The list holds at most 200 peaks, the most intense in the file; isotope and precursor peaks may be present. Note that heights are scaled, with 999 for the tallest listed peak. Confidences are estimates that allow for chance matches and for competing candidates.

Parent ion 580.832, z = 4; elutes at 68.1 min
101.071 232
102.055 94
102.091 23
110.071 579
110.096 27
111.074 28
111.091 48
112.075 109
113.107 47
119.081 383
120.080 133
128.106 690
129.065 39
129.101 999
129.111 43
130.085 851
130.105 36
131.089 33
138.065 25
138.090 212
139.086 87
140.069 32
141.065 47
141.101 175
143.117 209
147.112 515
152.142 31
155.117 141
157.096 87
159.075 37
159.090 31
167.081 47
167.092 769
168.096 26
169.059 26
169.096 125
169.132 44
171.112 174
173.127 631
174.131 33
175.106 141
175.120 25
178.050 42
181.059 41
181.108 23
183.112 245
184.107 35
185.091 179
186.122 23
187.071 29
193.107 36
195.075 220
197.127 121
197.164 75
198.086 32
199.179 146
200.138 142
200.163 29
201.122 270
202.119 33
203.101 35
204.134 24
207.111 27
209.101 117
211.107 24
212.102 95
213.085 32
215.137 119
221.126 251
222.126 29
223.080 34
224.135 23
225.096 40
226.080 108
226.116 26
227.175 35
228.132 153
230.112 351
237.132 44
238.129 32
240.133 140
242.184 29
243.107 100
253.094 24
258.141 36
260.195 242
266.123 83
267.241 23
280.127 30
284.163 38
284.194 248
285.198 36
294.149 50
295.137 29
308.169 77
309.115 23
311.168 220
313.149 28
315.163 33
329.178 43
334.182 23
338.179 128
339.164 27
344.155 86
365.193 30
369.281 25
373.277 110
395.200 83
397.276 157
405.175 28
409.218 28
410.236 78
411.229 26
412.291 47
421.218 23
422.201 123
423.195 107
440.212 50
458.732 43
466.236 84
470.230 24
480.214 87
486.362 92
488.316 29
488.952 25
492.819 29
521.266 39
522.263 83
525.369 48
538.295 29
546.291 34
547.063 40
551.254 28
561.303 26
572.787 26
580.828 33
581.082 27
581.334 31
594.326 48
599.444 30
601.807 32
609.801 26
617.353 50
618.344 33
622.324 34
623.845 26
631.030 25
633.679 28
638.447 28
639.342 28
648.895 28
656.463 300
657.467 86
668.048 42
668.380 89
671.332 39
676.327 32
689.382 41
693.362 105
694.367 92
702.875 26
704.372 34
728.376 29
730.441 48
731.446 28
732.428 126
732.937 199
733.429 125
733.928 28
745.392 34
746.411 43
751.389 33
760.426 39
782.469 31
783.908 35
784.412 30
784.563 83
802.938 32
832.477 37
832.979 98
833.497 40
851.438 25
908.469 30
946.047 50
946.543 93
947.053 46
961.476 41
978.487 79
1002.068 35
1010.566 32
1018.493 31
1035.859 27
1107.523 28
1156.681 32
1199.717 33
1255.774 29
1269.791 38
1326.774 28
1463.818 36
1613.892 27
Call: VTTQNLTVH[+57.0215]AVDAEKGLLLIK
Estimated confidence: 50%
Other possibilities: VTTQNLTVHAVDAE[+57.0215]KGLLLIK, 10%; VTTQNLTVHAVD[+57.0215]AEKGLLLIK, 10%
The doubt is over which residue is modified.
Observed mass: 2319.299 Da
Identified fragments (top candidate): imm Q = 101.07 | imm E = 102.06 | imm H = 110.07 | imm H 13C = 111.07 | y1-H2O = 129.10 | y1-NH3 = 130.09 | y1-H2O 13C = 130.11 | y1-NH3 13C = 131.09 | y1 = 147.11 | a2 = 173.13 | a2 13C = 174.13 | b2-H2O = 183.11 | b2 = 201.12 | y2-H2O = 242.18 | y2 = 260.20 | internal GLL = 284.19 | internal GLL 13C = 285.20 | internal NLT-H2O = 311.17 | internal EKG = 315.16 | internal NLT = 329.18 | internal TQN = 344.16 | internal VH[+57.0215]A = 365.19 | y3 = 373.28 | internal TVH[+57.0215] = 395.20 | internal GLLL = 397.28 | internal KGLL = 412.29 | internal TVH[+57.0215]A = 466.24 | internal H[+57.0215]AVD = 480.21 | y4 = 486.36 | y9++ = 492.82 | parent++++ = 580.83 | parent++++ 13C = 581.08 | parent++++ 13C2 = 581.33 | y5 = 599.44 | y17+++ = 631.03 | b6-H2O = 639.34 | y6 = 656.46 | y6 13C = 657.47 | y13++ = 732.43 | y7 = 784.56 | y15++ = 832.48 | y17++ = 946.05 | y17++ 13C = 946.54 | y17++ 13C2 = 947.05

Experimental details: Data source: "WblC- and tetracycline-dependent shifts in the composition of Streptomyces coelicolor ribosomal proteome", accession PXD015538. Sample organism: Streptomyces coelicolor A3(2). The study tests whether the antibiotic-responsive transcription factor WblC (WhiB7) changes the protein composition of ribosomes during tetracycline stress in Streptomyces coelicolor. 70S ribosome fractions from untreated wild type, tetracycline-treated wild type and tetracycline-treated ΔwblC cells were compared by label-free quantitative proteomics. Recorded for this sample: strain: A3(2); material: 70S ribosome fraction; genotype: wild type; treatment: untreated. Enzyme: trypsin. Acquisition details: instrument Q Exactive, fragmentation HCD.